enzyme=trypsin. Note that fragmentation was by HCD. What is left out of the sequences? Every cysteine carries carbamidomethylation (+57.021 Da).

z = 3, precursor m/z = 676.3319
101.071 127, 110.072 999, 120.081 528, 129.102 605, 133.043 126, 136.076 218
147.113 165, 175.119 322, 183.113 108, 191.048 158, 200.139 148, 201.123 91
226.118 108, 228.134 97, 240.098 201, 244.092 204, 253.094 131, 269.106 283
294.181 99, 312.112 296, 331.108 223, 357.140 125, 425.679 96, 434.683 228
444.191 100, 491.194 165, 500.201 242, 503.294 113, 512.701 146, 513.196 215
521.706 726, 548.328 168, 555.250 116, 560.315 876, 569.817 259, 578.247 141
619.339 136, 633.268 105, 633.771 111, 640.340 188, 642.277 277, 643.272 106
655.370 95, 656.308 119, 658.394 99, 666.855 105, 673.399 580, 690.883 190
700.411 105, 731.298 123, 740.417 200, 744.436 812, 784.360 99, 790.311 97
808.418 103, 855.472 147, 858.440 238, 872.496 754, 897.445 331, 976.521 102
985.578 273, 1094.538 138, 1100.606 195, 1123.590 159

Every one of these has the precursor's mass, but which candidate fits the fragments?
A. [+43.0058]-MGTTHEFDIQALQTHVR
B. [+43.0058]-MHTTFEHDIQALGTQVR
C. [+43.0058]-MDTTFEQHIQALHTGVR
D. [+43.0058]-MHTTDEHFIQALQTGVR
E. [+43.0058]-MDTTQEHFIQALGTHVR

B - [+43.0058]-MHTTFEHDIQALGTQVR. Totals of matched b and y ions: 2 for A, 15 for B, 1 for C, 11 for D and 1 for E.

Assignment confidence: very strong
Fragment ions: 101.071 = Imm-Q, 110.072 = Imm-H, 120.081 = Imm-F, 175.119 = y1, 200.139 = internal-QV-CO, 228.134 = internal-QV, 253.094 = internal-HD, 312.112 = b2, 503.294 = y4, 512.701 = b8-H2O^2+, 521.706 = b8^2+, 560.315 = y5, 578.247 = b9^2+, 619.339 = y11^2+, 633.268 = b10-H2O^2+, 633.771 = b10-NH3^2+, 642.277 = b10^2+, 643.272 = b5-H2O, 673.399 = y6, 744.436 = y7, 790.311 = b6, 855.472 = y8-NH3, 858.440 = y15^2+, 872.496 = y8, 985.578 = y9, 1100.606 = y10